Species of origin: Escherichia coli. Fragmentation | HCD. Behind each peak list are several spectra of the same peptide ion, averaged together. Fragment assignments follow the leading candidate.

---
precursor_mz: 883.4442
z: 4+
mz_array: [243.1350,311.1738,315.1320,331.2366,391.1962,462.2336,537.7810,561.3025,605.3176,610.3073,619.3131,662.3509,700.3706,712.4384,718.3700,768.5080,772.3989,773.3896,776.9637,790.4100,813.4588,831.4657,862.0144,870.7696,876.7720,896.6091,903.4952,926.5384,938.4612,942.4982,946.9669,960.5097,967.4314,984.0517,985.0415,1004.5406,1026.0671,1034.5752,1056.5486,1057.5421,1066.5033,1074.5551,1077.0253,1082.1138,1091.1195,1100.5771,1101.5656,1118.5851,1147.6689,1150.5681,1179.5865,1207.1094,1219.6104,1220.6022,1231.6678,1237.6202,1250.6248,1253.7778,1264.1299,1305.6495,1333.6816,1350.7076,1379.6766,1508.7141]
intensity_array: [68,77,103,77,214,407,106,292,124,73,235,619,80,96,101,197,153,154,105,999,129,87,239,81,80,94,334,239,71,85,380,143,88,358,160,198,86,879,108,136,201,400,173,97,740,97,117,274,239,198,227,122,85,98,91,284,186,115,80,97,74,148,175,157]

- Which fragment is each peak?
  y3 +SER: 391.1962
y4 +A: 462.2336
y5 +V: 561.3025
y6 +T: 662.3509
y7 +Q: 790.4100
y8 +L: 903.4952
y9 +T: 1004.5406
y10 +N: 1118.5851
y11 +L: 1231.6678
b3 +ANE: 315.1320
b8: 967.4314
b9 +V: 1066.5033
b10 +L: 1179.5865
b11 +A: 1250.6248
b12 +E: 1379.6766
b13 +E: 1508.7141
b16 2+ +KQQ: 946.9669
b18 2+ +PY: 1077.0253
b19 2+ +F: 1150.5681
b20 2+ +L: 1207.1094
b21 2+ +N: 1264.1299
b22 3+ +T: 876.7720
y7-H2O: 772.3989
y7-NH3: 773.3896
y10-H2O: 1100.5771
y10-NH3: 1101.5656
b16-NH3 2+: 938.4612
b22-H2O 2+: 1305.6495
internal EL: 243.1350

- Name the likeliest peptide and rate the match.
  ANELTWHDVLAEEKQQPYFLNTLQTVASER - confident

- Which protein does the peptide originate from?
  Uracil-DNA glycosylase (ung, P12295), residues 2 to 31.